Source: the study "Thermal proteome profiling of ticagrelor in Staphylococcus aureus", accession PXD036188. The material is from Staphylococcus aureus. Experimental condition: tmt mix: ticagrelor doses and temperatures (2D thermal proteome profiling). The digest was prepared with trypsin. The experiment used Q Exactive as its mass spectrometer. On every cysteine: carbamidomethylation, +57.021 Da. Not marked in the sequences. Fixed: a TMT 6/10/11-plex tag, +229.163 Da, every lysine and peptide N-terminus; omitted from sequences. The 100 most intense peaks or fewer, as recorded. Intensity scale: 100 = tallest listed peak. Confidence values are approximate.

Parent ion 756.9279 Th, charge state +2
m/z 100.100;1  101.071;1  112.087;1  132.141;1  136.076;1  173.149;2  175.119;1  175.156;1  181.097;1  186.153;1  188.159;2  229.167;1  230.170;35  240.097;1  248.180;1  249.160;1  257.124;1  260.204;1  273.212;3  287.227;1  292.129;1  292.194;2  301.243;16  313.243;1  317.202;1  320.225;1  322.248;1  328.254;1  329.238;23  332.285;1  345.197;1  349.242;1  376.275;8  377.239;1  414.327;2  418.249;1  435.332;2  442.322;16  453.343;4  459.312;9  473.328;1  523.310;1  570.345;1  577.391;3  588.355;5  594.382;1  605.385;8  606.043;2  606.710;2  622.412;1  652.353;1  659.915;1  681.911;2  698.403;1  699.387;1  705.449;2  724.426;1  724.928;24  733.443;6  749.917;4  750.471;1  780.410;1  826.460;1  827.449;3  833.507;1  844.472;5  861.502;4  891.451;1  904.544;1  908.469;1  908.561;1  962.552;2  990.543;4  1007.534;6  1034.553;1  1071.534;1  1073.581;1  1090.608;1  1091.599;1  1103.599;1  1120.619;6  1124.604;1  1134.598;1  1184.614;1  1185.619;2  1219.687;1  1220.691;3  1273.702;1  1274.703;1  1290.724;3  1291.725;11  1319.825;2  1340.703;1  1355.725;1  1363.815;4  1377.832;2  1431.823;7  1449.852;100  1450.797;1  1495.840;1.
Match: VLYQQEM(ox)K, 99%
Precursor mass error: -0.7 ppm; Intensity explained: 49%; Bond coverage: 7 of 7; Taxon: Staphylococcus aureus; Order not fixed by the main ion series: none
Peak labels:
y1	376.275
y2	523.310
y3	652.353
y4	780.410
y5	908.469
y6	1071.534
y7	1184.614
b1	329.238
b2	442.322
b3	605.385
b4	733.443
b5	861.502
b6	990.543
y2-CH4SO	459.312
y3-CH4SO	588.355
y5-NH3	891.451
y6-CH4SO	1007.534
y7-CH4SO	1120.619
b5-NH3	844.472
b7-CH4SO	1073.581
a1	301.243
a2	414.327
a3	577.391
a4	705.449
a5	833.507
a6	962.552
precursor-CH4SO++	724.928
imm(Q)	101.071
imm(Y)	136.076
whole tag	230.170